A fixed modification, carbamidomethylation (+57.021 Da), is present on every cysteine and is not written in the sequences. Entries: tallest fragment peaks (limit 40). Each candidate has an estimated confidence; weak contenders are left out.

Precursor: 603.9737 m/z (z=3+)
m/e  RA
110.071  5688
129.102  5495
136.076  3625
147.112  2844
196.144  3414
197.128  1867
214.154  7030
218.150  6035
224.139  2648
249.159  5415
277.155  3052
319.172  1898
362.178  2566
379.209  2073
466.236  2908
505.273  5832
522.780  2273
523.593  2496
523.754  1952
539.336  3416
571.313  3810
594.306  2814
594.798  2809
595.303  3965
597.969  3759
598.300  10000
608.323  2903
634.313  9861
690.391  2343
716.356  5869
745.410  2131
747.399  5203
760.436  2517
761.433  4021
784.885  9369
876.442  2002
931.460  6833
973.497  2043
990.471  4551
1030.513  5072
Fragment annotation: 319.172 is y3, 505.273 is y5, 634.313 is y6, 747.399 is y7, 876.442 is y8, 973.497 is y9, 1030.513 is y10, 608.323 is y12(2+), 716.356 is y14(2+), 784.885 is y15(2+), 523.593 is y15(3+), 379.209 is b3, 466.236 is b4, 224.139 is b2-H2O, 362.178 is b3-NH3, 523.754 is b10-NH3(2+), 214.154 is a2, 597.969 is precursor-H2O(3+), 598.300 is precursor-NH3(3+), 110.071 is imm. H
Ranked matches:
* QIHSEGKGPEIESVSGR	firm, 99%
Modifications: none
Calculated monoisotopic mass: 1808.9017 Da
Mass error: -1.3 ppm
Neutral mass: 1808.899 Da
Residues the ladder does not order: Q1-I2, G6-K7, S13-V14, S15-R17

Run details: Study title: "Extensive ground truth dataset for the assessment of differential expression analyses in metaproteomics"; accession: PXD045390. Digest: trypsin. Spectra from Orbitrap Exploris 480, fragmentation method HCD.